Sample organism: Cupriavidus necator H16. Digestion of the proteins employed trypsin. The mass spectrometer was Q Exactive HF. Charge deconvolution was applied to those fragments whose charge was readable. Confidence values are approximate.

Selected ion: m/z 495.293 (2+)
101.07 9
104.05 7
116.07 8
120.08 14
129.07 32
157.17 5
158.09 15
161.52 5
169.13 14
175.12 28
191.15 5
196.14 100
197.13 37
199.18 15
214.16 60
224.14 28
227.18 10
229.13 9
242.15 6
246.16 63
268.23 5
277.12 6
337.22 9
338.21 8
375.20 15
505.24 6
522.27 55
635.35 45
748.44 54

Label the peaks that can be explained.
175.12 is y1 +R, 246.16 is y2 +A, 375.20 is y3 +E, 522.27 is y4 +F, 635.35 is y5 +L, 748.44 is y6 +L, 242.15 is b2 +QI, 158.09 is y1-NH3, 229.13 is y2-NH3, 505.24 is y4-NH3, 224.14 is b2-H2O, 337.22 is b3-H2O, 338.21 is b3-NH3, 101.07 is a1, 214.16 is a2, 199.18 is int(IL-CO), 227.18 is int(IL), 277.12 is int(FE), 120.08 is immonium F

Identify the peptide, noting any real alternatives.
QILLFEAR
Chance of being right: 99%
Alternatives: none found

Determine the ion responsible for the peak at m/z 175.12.
The m/z 175.12 peak is y1, meaning the last residue (R), charge 1+.

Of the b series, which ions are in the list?
b2.

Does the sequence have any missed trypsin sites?
The peptide contains none.